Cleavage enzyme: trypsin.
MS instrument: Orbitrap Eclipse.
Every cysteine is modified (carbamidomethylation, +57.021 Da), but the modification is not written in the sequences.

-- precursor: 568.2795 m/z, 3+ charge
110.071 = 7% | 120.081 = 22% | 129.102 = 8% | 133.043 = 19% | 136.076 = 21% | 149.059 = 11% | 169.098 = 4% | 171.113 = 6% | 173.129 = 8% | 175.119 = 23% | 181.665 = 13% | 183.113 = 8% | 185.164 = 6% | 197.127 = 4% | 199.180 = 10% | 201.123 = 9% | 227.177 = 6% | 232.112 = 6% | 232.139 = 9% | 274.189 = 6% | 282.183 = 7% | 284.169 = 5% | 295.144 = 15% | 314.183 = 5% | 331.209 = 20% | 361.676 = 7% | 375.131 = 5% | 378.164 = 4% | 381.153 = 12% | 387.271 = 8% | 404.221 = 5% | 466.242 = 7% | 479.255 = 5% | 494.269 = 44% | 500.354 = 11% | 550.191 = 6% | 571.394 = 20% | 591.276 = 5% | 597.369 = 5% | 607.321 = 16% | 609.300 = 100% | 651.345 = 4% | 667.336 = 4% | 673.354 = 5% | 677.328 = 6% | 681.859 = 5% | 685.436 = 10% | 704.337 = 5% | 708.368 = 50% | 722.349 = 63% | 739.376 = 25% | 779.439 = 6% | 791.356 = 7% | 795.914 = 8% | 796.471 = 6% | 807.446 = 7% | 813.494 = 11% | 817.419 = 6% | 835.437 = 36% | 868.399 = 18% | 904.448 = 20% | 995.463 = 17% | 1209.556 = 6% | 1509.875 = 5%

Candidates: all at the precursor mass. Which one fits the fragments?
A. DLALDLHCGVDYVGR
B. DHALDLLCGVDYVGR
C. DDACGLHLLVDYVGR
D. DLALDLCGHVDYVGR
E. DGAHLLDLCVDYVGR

Best fit: E
b and y ions matched: 8 for A, 8 for B, 8 for C, 8 for D and 14 for E.

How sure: 0.99
Fragment matches: y(1) (175.119) | y(2) (232.139) | y(3) (331.209) | y(4) (494.269) | y(5) (609.300) | y(6) (708.368) | y(7) (868.399) | b(4) (381.153) | b(6) (607.321) | b(7) (722.349) | b(7)^2 (361.676) | b(8) (835.437) | b(9) (995.463) | b(11) (1209.556) | y(3)-NH3 (314.183) | b(7)-H2O (704.337) | b(8)-H2O (817.419) | int(LL-CO) (199.180) | int(LL) (227.177) | int(CVD) (375.131) | int(VDY) (378.164) | imm. H (110.071) | imm. C(cam) (133.043) | imm. Y (136.076)